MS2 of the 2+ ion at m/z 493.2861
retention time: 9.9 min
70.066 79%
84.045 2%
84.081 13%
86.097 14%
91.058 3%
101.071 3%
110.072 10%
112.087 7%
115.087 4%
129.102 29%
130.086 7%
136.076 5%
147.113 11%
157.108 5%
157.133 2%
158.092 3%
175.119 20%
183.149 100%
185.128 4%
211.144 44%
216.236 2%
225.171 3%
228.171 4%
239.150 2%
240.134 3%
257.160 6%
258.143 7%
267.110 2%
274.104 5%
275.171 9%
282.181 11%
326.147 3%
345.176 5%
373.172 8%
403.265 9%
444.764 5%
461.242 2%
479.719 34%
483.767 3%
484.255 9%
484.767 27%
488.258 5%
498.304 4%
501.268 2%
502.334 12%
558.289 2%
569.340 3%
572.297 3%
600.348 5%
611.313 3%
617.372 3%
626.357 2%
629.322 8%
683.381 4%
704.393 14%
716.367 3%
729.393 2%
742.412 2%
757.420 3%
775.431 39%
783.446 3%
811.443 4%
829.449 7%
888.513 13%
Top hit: PLASDVKQK
Confidence: secure, 99%
Could also be: none found
Formula: C43H76N12O14 | Monoisotopic mass: 984.5604 Da | Precursor mass error: -2.8 ppm | Intensity explained: 68% | Bond coverage: 7 of 8 | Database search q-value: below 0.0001 | Protein: Small ribosomal subunit protein uS15 (rpsO, Q0RDT0) | Residues: 2-10 | Organism: Frankia alni | Stretches of unproven order: S4-D5
Interpreted peaks:
ion	m/z
a(2)	183.149
immonium P	70.066
b(2)	211.144
y(7)	775.431
y(1)-H2O	129.102
immonium L/I	86.097
y(6)	704.393
immonium K-NH3	84.081
y(8)	888.513
y(4)	502.334
y(1)	147.113
b(3)	282.181
y(3)	403.265
y(2)	275.171
int ASDV	373.172
y(2)-NH3	258.143
y(1)-NH3	130.086
y(2)-H2O	257.160
y(8)^2	444.764
int ASD	274.104
int LA	185.128
int VK	228.171
y(7)-H2O	757.420
immonium Q	101.071
int LA-CO	157.133
immonium Q-NH3	84.045

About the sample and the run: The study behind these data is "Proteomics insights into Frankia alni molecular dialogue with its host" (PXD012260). The sample under study is from Frankia alni ACN14a. Experimental condition: strain: ACN14a. The peptides come from proteins digested with trypsin. Spectra were acquired on Q Exactive.